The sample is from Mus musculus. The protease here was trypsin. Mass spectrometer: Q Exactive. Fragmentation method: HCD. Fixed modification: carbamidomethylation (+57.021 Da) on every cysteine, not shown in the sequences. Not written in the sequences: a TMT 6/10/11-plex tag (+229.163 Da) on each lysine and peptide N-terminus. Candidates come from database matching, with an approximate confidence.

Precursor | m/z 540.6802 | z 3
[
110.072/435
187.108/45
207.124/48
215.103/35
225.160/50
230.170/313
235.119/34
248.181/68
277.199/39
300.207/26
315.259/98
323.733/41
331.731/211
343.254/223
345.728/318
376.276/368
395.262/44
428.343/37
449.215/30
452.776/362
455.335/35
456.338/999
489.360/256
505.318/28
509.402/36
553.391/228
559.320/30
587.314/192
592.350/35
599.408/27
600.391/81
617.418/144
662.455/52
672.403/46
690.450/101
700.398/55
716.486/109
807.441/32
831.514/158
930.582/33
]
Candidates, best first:
  ILPHVDVQLK (almost certain, 99%)
Modified residues: only the fixed ones; Formula: C70[13C]8H132N16[15N]2O18; Mass error: +0.7 ppm; Intensity explained: 83%; Backbone bonds with an ion: 9 of 9; Source protein: Isocitrate dehydrogenase [NADP], mitochondrial (Idh2, P54071); Protein's organism: Mus musculus; Termini: one end was not made by the enzyme; Order not fixed by the main ion series: none
Fragment ions:
- 456.338: b2+
- 110.072: immonium H
- 376.276: y1+
- 452.776: b6++
- 345.728: b4++
- 230.170: tag ion
- 489.360: y2+
- 553.391: b3+
- 343.254: b1+
- 831.514: y5+
- 617.418: y3+
- 716.486: y4+
- 690.450: b4+
- 315.259: a1+
- 600.391: y3-NH3+
- 662.455: a4+
- 207.124: internal PH-CO
- 187.108: internal VD-CO
- 395.262: b5++
- 428.343: a2+
- 215.103: internal VD
- 235.119: internal PH
- 930.582: y6+
- 449.215: internal PHVD
- 599.408: y3-H2O+